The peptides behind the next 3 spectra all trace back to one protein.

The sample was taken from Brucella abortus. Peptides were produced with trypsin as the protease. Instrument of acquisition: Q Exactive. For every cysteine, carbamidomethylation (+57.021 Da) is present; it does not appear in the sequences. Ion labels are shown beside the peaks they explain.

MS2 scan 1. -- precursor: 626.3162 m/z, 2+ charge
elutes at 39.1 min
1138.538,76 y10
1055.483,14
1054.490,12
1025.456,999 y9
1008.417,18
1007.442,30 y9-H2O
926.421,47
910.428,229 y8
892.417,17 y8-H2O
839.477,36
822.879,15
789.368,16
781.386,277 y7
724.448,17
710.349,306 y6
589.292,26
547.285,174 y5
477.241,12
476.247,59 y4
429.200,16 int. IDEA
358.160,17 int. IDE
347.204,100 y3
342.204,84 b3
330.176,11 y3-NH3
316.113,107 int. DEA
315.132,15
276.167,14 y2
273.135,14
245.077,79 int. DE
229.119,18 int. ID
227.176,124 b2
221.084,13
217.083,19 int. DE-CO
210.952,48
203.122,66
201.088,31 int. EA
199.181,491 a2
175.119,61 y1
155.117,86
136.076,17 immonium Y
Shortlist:
1. LIDEAYAEATR - 99%

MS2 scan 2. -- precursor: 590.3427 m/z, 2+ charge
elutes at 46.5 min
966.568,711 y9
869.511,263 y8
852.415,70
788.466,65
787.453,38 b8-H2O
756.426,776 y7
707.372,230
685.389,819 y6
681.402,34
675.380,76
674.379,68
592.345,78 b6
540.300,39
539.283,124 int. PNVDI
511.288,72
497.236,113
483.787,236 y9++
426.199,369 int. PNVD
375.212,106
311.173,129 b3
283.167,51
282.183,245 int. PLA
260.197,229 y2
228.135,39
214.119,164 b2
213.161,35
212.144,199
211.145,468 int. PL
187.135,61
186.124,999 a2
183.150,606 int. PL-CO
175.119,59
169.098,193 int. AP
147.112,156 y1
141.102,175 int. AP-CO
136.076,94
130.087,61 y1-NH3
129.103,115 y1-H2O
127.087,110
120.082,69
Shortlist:
1. NVPLAPNVDIK - 99%

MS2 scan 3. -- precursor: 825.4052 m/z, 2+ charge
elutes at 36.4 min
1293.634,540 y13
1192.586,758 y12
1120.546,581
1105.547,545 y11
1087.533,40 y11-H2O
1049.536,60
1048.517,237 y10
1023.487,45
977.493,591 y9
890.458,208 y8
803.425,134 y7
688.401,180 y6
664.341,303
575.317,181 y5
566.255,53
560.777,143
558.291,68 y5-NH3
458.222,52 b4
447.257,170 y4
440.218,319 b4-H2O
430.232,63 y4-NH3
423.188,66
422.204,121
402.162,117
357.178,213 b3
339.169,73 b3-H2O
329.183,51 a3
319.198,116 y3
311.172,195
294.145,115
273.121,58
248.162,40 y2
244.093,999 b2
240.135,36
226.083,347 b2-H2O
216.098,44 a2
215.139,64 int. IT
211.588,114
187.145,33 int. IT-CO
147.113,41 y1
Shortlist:
1. ENITSGASSDIQQATK - 99%

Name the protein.
ATP-dependent zinc metalloprotease FtsH (ftsH, Q57BI9).

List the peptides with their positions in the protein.
NVPLAPNVDIK (342-352), ENITSGASSDIQQATK (487-502), LIDEAYAEATR (556-566).

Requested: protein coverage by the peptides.
38 of 644 amino acid residues (6%).